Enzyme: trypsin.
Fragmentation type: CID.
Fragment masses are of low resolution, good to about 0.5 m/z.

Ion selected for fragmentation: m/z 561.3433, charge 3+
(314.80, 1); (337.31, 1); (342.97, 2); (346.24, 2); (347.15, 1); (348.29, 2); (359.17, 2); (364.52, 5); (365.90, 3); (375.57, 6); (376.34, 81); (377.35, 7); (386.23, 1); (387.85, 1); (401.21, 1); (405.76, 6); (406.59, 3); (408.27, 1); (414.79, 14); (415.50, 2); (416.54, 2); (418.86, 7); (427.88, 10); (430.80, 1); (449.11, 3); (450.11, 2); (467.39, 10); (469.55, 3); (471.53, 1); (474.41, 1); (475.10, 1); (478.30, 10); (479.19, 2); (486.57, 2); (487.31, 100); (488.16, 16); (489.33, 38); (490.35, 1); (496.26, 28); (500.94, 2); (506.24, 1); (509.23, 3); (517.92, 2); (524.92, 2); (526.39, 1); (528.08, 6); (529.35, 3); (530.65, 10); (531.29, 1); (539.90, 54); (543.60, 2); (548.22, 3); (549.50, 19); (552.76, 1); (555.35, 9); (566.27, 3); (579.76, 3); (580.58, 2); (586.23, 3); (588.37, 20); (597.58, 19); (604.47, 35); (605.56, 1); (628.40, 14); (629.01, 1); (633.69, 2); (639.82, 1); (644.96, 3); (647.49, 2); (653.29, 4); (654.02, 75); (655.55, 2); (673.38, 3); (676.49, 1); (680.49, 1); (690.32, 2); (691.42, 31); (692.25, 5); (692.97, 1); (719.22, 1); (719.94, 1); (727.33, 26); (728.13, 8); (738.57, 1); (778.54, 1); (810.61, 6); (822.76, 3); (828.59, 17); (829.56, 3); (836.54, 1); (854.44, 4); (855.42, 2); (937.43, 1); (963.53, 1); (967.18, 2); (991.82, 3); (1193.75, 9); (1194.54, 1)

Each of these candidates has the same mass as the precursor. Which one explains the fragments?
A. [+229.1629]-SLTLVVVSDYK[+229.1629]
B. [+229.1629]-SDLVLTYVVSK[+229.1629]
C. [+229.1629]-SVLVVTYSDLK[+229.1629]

C ([+229.1629]-SVLVVTYSDLK[+229.1629]). In terms of matched b and y ions, the counts are 3 for A, 1 for B and 17 for C.

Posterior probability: 99%
Peak annotations:
m/z 487.31: b7-H2O 2+
m/z 376.34: y1
m/z 654.02: b10 2+
m/z 539.90: b8 2+
m/z 489.33: y2
m/z 604.47: y3
m/z 691.42: y4
m/z 496.26: b7 2+
m/z 727.33: b5
m/z 588.37: b9-H2O 2+
m/z 597.58: b9 2+
m/z 828.59: b6
m/z 414.79: b6 2+
m/z 628.40: b4
m/z 478.30: y6 2+
m/z 427.88: y5 2+
m/z 555.35: precursor-H2O 3+
m/z 1193.75: b9
m/z 377.35: y1 M+1
m/z 405.76: b6-H2O 2+
m/z 528.08: y7 2+
m/z 810.61: b6-H2O
m/z 364.52: b5 2+
m/z 692.25: y4 M+1
m/z 854.44: y5
m/z 829.56: b6 M+1
m/z 673.38: y4-H2O
m/z 991.82: b7
m/z 644.96: b10-H2O 2+
m/z 529.35: b3
m/z 855.42: y5 M+1
m/z 605.56: y3 M+1
m/z 490.35: y2 M+1